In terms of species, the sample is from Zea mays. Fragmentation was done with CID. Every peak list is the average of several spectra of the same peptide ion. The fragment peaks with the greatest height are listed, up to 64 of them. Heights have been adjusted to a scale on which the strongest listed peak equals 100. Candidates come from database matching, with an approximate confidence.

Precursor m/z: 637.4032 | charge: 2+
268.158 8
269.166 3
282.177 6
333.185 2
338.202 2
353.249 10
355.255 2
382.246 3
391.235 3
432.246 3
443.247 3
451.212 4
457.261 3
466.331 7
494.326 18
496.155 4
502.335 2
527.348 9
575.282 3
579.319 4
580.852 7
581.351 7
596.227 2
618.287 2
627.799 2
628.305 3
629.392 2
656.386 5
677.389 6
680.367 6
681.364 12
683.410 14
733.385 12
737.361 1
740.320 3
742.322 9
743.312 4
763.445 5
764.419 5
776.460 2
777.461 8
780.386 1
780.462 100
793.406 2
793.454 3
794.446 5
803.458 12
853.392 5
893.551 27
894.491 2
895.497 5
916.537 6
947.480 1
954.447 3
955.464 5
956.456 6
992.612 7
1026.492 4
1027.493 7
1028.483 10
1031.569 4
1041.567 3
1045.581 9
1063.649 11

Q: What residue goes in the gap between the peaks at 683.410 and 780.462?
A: They sit 97.052 apart, and that matches proline (P) (residue mass 97.053).

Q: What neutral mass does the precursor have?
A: 1272.792 Da, which is the difference m/z − 1.00728 multiplied by 2.

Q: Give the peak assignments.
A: 683.410 y6, 780.462 y7, 893.551 y8, 992.612 y9, 1063.649 y10, 580.852 y11++, 282.177 b3, 494.326 b5, 466.331 a5, 268.158 internal PAV, 269.166 internal PAV M+1, 581.351 y11++ M+1

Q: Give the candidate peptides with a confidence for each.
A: LPAVLPPALVQR [confident, 99%]

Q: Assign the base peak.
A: What appears at m/z 780.462 is y7, namely the last 7 residues (PPALVQR), charge 1+.

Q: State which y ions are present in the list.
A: y6, y7, y8, y9, y10 and y11.